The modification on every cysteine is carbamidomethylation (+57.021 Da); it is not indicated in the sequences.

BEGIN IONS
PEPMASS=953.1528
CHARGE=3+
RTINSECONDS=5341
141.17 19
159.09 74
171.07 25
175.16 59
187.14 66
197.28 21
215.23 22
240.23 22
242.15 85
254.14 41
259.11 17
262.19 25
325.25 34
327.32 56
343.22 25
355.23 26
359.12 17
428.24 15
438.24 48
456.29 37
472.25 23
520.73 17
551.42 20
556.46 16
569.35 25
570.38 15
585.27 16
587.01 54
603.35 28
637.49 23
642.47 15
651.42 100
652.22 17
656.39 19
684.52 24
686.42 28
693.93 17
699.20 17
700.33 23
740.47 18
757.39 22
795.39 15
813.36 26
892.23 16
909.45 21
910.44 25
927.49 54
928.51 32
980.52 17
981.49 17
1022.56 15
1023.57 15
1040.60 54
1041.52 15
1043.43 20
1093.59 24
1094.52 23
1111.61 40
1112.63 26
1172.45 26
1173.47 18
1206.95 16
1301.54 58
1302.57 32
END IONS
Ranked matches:
1. IGAITLDENLAPGEYRPLTEEEIASVG | 0.99
Mods: none
Calculated mass: 2856.4393 Da
Bond coverage: 13 of 26
Observed mass: 2856.437 Da
Order not shown by the fragments: I1-G2, P12-E22, I23-A24, V26-G27
What each peak is: 171.07 b2; 175.16 y2; 242.15 b3; 262.19 y3; 355.23 b4; 438.24 b5-H2O; 456.29 b5; 551.42 b6-H2O; 556.46 b11^2; 569.35 b6; 656.39 a7; 684.52 b7; 686.42 y7-H2O; 795.39 b8-H2O; 813.36 b8; 909.45 y17^2 or b9-H2O; 910.44 b9-NH3; 927.49 b9; 928.51 b9 M+1; 1022.56 b10-H2O; 1040.60 b10; 1041.52 b10 M+1; 1093.59 b11-H2O; 1111.61 b11; 1112.63 b11 M+1; 1206.95 b22^2

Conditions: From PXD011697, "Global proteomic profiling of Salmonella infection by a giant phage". Sample origin: Salmonella phage SPN3US. Sample details: material: cells; medium: M9CA medium with glucose. The proteins were cleaved with trypsin. Mass spectrometer used: Orbitrap Fusion Lumos. Fragment masses are of low resolution, good to about 0.5 m/z.